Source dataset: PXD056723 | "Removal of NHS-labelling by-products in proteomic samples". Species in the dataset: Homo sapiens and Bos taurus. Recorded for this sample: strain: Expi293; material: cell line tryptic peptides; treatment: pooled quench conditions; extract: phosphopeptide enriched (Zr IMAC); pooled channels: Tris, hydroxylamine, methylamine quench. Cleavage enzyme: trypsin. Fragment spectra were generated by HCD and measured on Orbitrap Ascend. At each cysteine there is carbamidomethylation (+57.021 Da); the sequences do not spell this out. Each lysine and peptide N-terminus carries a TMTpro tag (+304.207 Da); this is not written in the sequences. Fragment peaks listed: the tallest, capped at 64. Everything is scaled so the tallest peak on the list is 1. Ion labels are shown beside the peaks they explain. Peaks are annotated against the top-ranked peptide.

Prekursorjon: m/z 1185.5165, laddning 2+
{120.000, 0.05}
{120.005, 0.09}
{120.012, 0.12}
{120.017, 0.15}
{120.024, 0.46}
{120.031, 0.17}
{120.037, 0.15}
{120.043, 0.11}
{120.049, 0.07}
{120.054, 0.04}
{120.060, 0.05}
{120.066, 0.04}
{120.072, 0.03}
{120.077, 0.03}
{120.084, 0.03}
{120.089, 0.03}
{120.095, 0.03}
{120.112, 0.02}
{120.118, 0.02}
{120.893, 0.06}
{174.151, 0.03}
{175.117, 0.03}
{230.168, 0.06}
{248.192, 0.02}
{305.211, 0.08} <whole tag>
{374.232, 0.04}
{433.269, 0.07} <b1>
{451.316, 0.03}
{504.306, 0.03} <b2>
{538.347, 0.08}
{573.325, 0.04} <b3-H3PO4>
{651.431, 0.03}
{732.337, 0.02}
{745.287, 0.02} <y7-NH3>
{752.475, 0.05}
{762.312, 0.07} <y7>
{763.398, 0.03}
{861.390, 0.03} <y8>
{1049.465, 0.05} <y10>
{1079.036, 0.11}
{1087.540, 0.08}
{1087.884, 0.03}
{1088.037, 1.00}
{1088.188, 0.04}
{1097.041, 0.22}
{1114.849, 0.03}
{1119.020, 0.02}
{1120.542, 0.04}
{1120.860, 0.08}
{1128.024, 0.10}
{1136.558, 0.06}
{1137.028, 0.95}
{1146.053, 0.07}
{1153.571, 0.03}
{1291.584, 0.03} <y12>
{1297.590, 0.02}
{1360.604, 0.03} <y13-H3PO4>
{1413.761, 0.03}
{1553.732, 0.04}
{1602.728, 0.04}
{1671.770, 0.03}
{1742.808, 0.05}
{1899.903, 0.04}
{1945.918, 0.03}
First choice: QAS[Phospho]QLS[Phospho]LESTVGPCGERS
Posterior probability: 90%
Next best: none in contention
Chemical formula: C84[13C]7H155N25[15N]2O40P2S; Cleavages seen: 6 of 17; Neutral mass: 2369.018 Da